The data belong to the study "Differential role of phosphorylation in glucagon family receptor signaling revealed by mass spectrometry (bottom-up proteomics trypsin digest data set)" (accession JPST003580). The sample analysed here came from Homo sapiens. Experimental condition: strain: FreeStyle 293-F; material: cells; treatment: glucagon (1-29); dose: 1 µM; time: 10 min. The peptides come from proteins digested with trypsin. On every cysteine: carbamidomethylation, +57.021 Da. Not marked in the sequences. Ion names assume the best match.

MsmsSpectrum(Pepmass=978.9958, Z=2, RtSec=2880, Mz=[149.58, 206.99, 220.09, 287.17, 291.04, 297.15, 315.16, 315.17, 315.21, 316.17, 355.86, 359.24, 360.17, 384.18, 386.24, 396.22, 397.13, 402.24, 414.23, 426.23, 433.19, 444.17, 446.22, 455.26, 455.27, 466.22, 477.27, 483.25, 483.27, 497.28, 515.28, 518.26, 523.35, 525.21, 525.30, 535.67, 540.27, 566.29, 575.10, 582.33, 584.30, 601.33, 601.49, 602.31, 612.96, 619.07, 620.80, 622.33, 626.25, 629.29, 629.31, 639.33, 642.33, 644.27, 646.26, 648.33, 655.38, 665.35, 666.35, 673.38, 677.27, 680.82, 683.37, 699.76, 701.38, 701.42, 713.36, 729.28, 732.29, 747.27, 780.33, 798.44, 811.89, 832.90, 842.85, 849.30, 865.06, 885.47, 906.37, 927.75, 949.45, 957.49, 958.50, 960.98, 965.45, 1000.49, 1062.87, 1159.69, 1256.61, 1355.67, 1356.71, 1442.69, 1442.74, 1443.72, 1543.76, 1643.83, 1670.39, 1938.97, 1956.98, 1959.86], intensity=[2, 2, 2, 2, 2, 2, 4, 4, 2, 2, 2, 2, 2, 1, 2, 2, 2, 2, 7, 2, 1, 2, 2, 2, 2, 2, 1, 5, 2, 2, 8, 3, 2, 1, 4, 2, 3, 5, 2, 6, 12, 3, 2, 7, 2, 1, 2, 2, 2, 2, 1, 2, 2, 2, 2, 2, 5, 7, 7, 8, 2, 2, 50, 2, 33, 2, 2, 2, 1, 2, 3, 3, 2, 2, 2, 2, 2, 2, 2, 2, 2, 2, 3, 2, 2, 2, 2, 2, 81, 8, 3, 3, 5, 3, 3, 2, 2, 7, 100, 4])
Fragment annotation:
y3 +ALR	359.24
y9	957.49
y12 +PSD	1256.61
y13 +V	1355.67
y14 +S	1442.74
y15 +T	1543.76
b4	315.17
b5 +V	414.23
b6 +T	515.28
b7 +S	602.31
b8 +V	701.38
b9 +P	798.44
b10 +S	885.47
b11 +D	1000.49
y14-NH3++	713.36
b4-H2O	297.15
b5-H2O	396.22
b6-H2O	497.28
b7-H2O	584.30
b8-H2O	683.37
a5	386.24
a8	673.38
precursor	1956.98
Candidate: GTGVVTSVPSDSPDDIAALR (0.90)
Formula: C82H137N23O32; Monoisotopic mass: 1955.9800 Da; Mass error: -1.5 ppm; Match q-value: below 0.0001; From protein: Leucine--tRNA ligase, cytoplasmic (LARS1, Q9P2J5); Precursor neutral mass: 1955.977 Da; Residues whose order the peaks leave open: G1-V4, S12-A17, A18-R20